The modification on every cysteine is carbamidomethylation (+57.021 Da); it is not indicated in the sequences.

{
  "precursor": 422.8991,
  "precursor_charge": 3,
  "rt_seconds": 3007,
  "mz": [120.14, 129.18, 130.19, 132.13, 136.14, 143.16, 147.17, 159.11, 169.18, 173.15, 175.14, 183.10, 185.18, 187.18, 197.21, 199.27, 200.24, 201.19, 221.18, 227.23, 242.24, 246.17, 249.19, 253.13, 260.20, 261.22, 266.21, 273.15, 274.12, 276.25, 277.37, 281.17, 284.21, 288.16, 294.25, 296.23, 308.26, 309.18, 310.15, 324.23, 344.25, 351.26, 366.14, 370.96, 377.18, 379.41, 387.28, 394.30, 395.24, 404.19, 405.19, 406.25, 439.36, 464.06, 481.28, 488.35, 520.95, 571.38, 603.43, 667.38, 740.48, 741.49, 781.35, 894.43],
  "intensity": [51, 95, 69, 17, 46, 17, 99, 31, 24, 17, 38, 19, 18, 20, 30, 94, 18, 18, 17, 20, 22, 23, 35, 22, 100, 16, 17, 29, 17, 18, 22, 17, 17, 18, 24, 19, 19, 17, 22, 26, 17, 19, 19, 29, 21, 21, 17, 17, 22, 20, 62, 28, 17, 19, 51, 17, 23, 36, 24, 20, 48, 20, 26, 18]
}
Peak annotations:
m/z 147.17: y(1)
m/z 260.20: y(2)
m/z 488.35: y(4)
m/z 603.43: y(5)
m/z 740.48: y(6)
m/z 370.96: y(6)++
m/z 464.06: y(7)++
m/z 520.95: y(8)++
m/z 227.23: b(2)
m/z 129.18: y(1)-H2O
m/z 199.27: a(2)
m/z 159.11: imm(W)
m/z 741.49: y(6) M+1
Top candidate: LINWHDLDLK
Est. probability: 99%
Not ruled out: none close
Modifications: none
Calculated mass: 1265.6768 Da
Precursor mass error: -1.1 ppm
Share of listed intensity explained: 33%
Bond coverage: 7 of 9
Precursor neutral mass: 1265.675 Da
Stretches of unproven order: L7-D8

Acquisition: The sample was obtained from Exaiptasia diaphana. The digest was prepared with trypsin. Instrument: Orbitrap Fusion Lumos, HCD. Fragment tolerance: 0.5 m/z.